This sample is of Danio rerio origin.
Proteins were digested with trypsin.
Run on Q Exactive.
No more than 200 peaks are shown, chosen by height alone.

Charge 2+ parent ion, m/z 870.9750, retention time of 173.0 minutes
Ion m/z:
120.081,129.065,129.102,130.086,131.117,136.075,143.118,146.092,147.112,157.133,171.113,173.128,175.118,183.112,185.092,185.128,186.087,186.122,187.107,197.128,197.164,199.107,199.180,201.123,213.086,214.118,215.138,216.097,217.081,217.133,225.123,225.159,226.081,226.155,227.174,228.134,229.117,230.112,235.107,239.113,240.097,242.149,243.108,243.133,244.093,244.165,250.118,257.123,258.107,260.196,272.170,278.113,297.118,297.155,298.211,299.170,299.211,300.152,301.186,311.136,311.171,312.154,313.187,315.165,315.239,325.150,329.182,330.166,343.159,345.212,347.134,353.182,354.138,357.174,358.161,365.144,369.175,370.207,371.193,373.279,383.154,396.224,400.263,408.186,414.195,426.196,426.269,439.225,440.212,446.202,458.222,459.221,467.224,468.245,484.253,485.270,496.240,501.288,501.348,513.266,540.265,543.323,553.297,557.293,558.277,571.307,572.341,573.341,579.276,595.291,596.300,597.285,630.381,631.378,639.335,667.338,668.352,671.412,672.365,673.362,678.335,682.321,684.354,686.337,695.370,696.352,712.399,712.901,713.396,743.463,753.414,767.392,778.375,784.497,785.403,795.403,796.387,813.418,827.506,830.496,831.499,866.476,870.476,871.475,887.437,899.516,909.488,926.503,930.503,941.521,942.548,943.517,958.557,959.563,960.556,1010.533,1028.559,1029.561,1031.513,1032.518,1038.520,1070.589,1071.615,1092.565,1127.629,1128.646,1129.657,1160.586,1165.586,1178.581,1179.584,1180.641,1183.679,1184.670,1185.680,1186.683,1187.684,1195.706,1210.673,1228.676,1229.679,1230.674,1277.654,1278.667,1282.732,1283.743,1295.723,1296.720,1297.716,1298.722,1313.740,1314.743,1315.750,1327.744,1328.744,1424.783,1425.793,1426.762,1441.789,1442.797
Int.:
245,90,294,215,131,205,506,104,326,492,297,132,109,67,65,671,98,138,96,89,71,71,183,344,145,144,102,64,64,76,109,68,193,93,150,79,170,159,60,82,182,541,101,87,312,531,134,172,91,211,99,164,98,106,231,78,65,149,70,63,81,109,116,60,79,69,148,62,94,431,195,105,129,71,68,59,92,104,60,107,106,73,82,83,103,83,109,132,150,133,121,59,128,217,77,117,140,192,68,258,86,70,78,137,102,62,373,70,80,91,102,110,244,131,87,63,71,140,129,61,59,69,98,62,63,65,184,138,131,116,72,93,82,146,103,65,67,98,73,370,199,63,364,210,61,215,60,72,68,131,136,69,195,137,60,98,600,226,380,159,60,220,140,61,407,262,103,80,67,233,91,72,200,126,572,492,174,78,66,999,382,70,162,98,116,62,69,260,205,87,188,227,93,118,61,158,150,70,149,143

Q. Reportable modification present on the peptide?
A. The answer is no.

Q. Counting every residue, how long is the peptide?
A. 17 residues.

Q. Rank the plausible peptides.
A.
1) GIENVTVEDLVAGVTPK	confident

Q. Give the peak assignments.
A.
- y1, 147.112
- y2, 244.165
- y3, 345.212
- y6, 572.341
- y7, 671.412
- y8, 784.497
- y9, 899.516
- y10, 1028.559
- y11, 1127.629
- y12, 1228.676
- y13, 1327.744
- y14, 1441.789
- b2, 171.113
- b3, 300.152
- b4, 414.195
- b5, 513.266
- y1-H2O, 129.102
- y1-NH3, 130.086
- y2-H2O, 226.155
- y4-H2O, 426.269
- y12-H2O, 1210.673
- b5-NH3, 496.240
- b6-H2O, 596.300
- b6-NH3, 597.285
- b7-H2O, 695.370
- b7-NH3, 696.352
- a2, 143.118
- a5, 485.270
- internal-VAG, 228.134
- internal-NVT-H2O, 297.155
- internal-TVE-H2O, 312.154
- internal-NVT, 315.165
- internal-ENV-H2O, 325.150
- internal-AGVT, 329.182
- internal-TVE, 330.166
- internal-ENV, 343.159
- internal-IEN, 357.174
- internal-EDL, 358.161
- y6 13C, 573.341
- y10 13C, 1029.561
- y12 13C, 1229.679
- y12 13C2, 1230.674
- y13 13C, 1328.744
- y14 13C, 1442.797
Probable second peptide in the scan: ALIQQGGLQSIEQLIK, charge 2, m/z 870.00; its peaks: b2 185.128, y2 260.196, b3 298.211, y3 373.279, y5 630.381, y6 743.463, y7 830.496, y8 958.557, y11 1185.680, y12 1313.740